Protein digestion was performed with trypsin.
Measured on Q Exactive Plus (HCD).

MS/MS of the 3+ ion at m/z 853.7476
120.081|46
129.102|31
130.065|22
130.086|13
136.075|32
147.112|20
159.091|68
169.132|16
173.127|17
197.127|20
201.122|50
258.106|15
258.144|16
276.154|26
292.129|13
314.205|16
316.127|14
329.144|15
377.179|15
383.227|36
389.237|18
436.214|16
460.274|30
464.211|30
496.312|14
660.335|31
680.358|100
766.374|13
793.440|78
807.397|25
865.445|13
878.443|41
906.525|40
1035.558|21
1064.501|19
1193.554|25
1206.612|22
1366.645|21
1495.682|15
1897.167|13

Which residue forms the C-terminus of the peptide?
Lysine, i.e. K.

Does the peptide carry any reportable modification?
Yes - carbamidomethylation on C11.

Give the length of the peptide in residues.
Residue count: 22.

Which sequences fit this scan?
DKGYPVFAWEC[+57.0215]GNELLGYAIEK
Estimated probability: 0.99
Other possibilities: nothing close

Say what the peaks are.
Imm-F 120.08 | y1-18 129.10 | y2-17^2 130.07 | y1-17 130.09 | Imm-Y 136.08 | y1 147.11 | Imm-W 159.09 | internal-PV-28 169.13 | internal-PV 197.13 | y2-18 258.14 | y2 276.15 | internal-GYA 292.13 | internal-WE 316.13 | y3 389.24 | a4 436.21 | y4 460.27 | b4 464.21 | b6 660.34 | y6 680.36 | y7 793.44 | b7 807.40 | b8 878.44 | y8 906.53 | y9 1035.56 | b9 1064.50 | b10 1193.55 | y11 1206.61 | y12 1366.65 | y13 1495.68

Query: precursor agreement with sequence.
Compared with the calculated m/z (853.7457), the error amounts to +2.3 ppm.

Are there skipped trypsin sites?
1 skipped, after K2.